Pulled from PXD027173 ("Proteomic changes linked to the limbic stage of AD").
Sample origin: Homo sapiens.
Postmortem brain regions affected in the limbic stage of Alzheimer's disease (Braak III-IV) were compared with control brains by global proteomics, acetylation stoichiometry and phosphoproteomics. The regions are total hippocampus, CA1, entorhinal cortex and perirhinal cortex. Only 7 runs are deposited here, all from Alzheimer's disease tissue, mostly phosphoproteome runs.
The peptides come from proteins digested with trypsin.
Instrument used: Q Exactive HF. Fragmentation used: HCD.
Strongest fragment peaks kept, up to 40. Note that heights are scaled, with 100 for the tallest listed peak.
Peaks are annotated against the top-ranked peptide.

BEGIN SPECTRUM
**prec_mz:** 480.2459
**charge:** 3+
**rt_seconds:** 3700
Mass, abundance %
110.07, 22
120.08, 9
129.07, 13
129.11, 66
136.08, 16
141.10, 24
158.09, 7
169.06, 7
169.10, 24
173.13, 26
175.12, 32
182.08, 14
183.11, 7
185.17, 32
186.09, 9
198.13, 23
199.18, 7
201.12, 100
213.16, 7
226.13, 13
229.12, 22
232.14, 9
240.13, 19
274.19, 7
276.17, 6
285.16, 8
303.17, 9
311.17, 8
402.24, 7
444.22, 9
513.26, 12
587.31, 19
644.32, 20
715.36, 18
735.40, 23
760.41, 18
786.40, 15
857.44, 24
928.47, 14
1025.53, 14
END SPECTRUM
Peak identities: 175.12 = y1, 644.32 = y5, 715.36 = y6, 786.40 = y7, 857.44 = y8, 928.47 = y9, 1025.53 = y10, 513.26 = y10^2, 229.12 = b2, 158.09 = y1-NH3, 201.12 = a2, 129.07 = internal AG, 141.10 = internal PA-CO, 169.10 = internal PA, 186.09 = internal GQ, 240.13 = internal PAA, 311.17 = internal PAAA, 110.07 = imm. H, 120.08 = imm. F
First choice: DLGQPAAAAGHFQR
Reliability: confident
Competing matches: none close
Elemental formula: C62H95N21O19; Precursor error: +3.2 ppm; Bonds covered: 8 of 13; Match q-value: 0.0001; Source protein: 40-kDa huntingtin-associated protein (F8A1, P23610); Taxon: Homo sapiens; Order not shown by the fragments: D1-L2, G3-Q4, G10-Q13